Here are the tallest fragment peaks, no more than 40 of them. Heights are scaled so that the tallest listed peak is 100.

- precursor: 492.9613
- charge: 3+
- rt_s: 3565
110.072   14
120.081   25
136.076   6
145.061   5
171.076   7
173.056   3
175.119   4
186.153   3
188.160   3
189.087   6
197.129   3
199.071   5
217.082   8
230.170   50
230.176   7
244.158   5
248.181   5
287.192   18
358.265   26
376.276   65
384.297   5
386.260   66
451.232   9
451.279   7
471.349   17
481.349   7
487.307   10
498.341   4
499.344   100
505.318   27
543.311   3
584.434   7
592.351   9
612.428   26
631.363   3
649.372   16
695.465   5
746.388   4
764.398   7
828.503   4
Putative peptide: [TMT6plex]-GVLLTDGSEK[TMT6plex] [secure, 99%]
Elemental formula: C59[13C]8H115N13[15N]2O21; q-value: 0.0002
Identified fragments:
m/z 145.061: GS internal
m/z 173.056: DG internal
m/z 189.087: TD-CO internal
m/z 199.071: TD-H2O internal
m/z 217.082: TD internal
m/z 230.170: cleaved tag
m/z 244.158: y2-H2O(2+)
m/z 287.192: b1
m/z 358.265: a2
m/z 376.276: y1
m/z 386.260: b2
m/z 471.349: a3
m/z 487.307: y2-H2O
m/z 499.344: b3
m/z 505.318: y2
m/z 584.434: a4
m/z 592.351: y3
m/z 612.428: b4
m/z 631.363: y4-H2O
m/z 649.372: y4
m/z 695.465: b5-H2O
m/z 746.388: y5-H2O
m/z 764.398: y5
m/z 828.503: b6

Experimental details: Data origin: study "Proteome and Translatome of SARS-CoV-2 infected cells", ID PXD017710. This sample is of Homo sapiens origin. Recorded for this sample: run type: fraction series; material: cells; fraction: 4. Enzyme: trypsin. The mass spectrometer used was Q Exactive HF, with HCD as the fragmentation method.